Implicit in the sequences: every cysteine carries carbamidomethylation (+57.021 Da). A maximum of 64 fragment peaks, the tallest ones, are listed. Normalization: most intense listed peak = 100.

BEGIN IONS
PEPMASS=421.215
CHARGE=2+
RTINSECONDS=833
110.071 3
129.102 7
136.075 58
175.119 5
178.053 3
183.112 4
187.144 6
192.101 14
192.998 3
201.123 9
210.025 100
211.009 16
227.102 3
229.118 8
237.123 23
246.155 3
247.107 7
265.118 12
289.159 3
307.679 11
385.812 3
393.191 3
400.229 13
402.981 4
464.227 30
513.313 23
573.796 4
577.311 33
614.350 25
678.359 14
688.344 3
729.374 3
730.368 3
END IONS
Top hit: YTIAM(ox)AR
Estimated confidence: favoured
Runners-up: YTLAM(ox)AR (outside chance)
The sequence fits with Ile and with Leu.
Labelled peaks (top candidate):
136.075	imm(Y)
175.119	y1
237.123	a2
246.155	y2
247.107	b2-H2O
265.118	b2
289.159	y5++
393.191	y3
400.229	y4-CH4SO
464.227	y4
513.313	y5-CH4SO
577.311	y5
678.359	y6

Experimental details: Experimental condition: material: biological traces on historical clothing; extract: SDS-PAGE single band, trypsin digest. Proteins were cut into peptides with trypsin. Instrument of acquisition: Orbitrap Astral.